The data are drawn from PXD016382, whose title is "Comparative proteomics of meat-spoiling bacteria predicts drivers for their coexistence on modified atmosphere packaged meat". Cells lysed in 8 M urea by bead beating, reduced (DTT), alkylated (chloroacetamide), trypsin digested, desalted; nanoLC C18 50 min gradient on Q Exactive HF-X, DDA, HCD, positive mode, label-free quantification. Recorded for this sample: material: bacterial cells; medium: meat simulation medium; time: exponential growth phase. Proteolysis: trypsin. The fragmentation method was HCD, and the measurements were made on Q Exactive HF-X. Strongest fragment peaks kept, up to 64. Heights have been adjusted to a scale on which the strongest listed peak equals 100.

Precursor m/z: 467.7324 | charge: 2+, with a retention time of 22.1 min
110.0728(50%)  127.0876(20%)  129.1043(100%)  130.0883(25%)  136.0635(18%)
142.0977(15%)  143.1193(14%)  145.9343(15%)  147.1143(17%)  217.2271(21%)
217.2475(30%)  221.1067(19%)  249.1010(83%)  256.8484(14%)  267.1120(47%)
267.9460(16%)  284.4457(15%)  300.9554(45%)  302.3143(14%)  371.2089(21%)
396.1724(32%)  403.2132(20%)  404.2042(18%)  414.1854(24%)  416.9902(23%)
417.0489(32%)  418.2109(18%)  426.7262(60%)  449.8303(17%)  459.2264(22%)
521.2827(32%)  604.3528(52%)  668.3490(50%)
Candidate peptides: {"EHFVQM(ox)K": 0.90}
Calculated monoisotopic mass: 933.4378 Da
Matched intensity: 57%
Backbone bonds with an ion: 4 of 6
Residues whose order the peaks leave open: V4-M6
What each peak is:
110.0728(50%) [imm(H)]  127.0876(20%) [unknown]  129.1043(100%) [y1-H2O]  130.0883(25%) [y1-NH3]  136.0635(18%) [unknown]
142.0977(15%) [unknown]  143.1193(14%) [unknown]  145.9343(15%) [unknown]  147.1143(17%) [y1]  217.2271(21%) [unknown]
217.2475(30%) [unknown]  221.1067(19%) [unknown]  249.1010(83%) [b2-H2O]  256.8484(14%) [unknown]  267.1120(47%) [b2]
267.9460(16%) [unknown]  284.4457(15%) [unknown]  300.9554(45%) [unknown]  302.3143(14%) [unknown]  371.2089(21%) [y6-CH4SO++]
396.1724(32%) [b3-H2O]  403.2132(20%) [y6++]  404.2042(18%) [y3-H2O]  414.1854(24%) [b3]  416.9902(23%) [unknown]
417.0489(32%) [unknown]  418.2109(18%) [unknown]  426.7262(60%) [unknown]  449.8303(17%) [unknown]  459.2264(22%) [unknown]
521.2827(32%) [y4]  604.3528(52%) [y5-CH4SO]  668.3490(50%) [y5]